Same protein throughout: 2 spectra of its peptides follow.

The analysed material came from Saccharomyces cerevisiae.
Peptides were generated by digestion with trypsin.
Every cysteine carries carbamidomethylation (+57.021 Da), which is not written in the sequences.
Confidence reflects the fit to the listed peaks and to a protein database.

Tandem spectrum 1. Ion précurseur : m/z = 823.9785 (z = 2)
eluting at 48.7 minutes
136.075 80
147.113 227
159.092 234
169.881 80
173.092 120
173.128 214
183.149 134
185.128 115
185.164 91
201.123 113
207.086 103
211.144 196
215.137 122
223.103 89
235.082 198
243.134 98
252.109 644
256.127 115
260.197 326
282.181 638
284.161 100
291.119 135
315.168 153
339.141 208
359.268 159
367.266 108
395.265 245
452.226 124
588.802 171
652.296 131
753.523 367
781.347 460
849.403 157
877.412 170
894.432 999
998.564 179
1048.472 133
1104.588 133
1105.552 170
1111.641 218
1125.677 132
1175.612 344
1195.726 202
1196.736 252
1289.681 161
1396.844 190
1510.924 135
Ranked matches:
#1 HNSIAEEIPIAIVLK | high
Fragment annotation:
147.113,y_1
260.197,y_2
359.268,y_3
753.523,y_7
1195.726,y_11
252.109,b_2
339.141,b_3
452.226,b_4
781.347,b_7
894.432,b_8
1175.612,b_11
235.082,b_2-17
877.412,b_8-17
173.128,internal SI-28
183.149,internal IP-28
185.128,internal IA
201.123,internal SI
211.144,internal IP
215.137,internal EI-28
243.134,internal EI
282.181,internal PIA
315.168,internal NSI
395.265,internal IPIA
1196.736,y_11 isotope

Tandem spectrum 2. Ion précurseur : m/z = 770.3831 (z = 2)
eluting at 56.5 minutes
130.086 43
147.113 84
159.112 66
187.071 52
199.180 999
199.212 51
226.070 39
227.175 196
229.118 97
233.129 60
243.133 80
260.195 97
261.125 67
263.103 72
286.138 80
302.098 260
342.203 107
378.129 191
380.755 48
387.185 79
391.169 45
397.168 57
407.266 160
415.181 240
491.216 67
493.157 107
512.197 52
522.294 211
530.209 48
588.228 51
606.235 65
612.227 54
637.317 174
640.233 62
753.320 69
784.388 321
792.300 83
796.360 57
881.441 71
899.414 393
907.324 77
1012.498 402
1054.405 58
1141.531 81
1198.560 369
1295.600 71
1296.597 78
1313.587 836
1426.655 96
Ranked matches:
#1 LLDGELDFDDFLK | high
Fragment annotation:
147.113,y_1
260.195,y_2
407.266,y_3
522.294,y_4
637.317,y_5
784.388,y_6
899.414,y_7
1012.498,y_8
1141.531,y_9
1198.560,y_10
1313.587,y_11
1426.655,y_12
227.175,b_2
342.203,b_3
130.086,y_1-17
199.180,a_2
187.071,internal GE
229.118,internal LD
243.133,internal EL
263.103,internal DF
286.138,internal LDG
302.098,internal DGE
378.129,internal DFD
415.181,internal LDGE
491.216,internal LDFD
493.157,internal DFDD

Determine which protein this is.
DNA-directed RNA polymerase III subunit RPC2 (RET1, P22276).

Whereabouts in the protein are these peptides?
HNSIAEEIPIAIVLK (244-258), LLDGELDFDDFLK (630-642).

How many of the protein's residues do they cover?
The peptides cover 28 of the 1149 residues, i.e. 2%.